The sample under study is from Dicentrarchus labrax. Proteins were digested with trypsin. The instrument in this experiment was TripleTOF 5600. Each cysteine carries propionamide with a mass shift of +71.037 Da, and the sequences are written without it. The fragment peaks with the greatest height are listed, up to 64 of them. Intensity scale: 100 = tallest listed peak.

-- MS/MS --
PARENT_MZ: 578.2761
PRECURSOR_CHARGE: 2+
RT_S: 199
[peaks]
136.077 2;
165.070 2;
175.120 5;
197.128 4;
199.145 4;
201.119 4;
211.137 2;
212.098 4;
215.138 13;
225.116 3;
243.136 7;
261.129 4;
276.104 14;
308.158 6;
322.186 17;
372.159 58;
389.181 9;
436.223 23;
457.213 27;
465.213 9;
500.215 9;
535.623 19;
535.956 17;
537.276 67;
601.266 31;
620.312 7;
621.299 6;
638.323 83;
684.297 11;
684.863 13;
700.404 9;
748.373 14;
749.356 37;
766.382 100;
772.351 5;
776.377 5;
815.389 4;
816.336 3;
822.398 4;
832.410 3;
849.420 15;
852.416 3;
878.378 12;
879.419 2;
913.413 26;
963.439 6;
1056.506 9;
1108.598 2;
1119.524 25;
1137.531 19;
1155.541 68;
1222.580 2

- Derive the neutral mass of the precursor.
  That works out to 1154.538 Da: (m/z − 1.00728) × 2.

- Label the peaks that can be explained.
  175.12: y1, 215.14: a2, 243.14: b2, 322.19: y2, 372.16: b3-H2O, 389.18: internal LM(ox)Q, 436.22: y3, 457.21: y7 2+, 500.22: b4-H2O, 537.28: y4, 601.27: b5-H2O, 620.31: y5-H2O, 621.30: y5-NH3, 638.32: y5, 748.37: y6-H2O, 749.36: y6-NH3, 766.38: y6, 849.42: y7-CH4SO, 913.41: y7, 963.44: b8-H2O, 1155.54: parent

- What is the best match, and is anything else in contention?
  ELM(ox)QTTNFR
Est. probability: 0.99
Runners-up: nothing close

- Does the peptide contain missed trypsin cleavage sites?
  None were missed.

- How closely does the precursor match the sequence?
  Taking 578.2768 as the calculated m/z, the error equals -1.2 ppm.

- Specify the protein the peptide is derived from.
  Glycerol-3-phosphate dehydrogenase [NAD(+)] (A0A8C4HID4), residues 187 to 195; number of other genes with the same peptide: 2.

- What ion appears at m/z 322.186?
  m/z 322.186 is due to y2, that is, the last 2 residues (FR), charge 1+.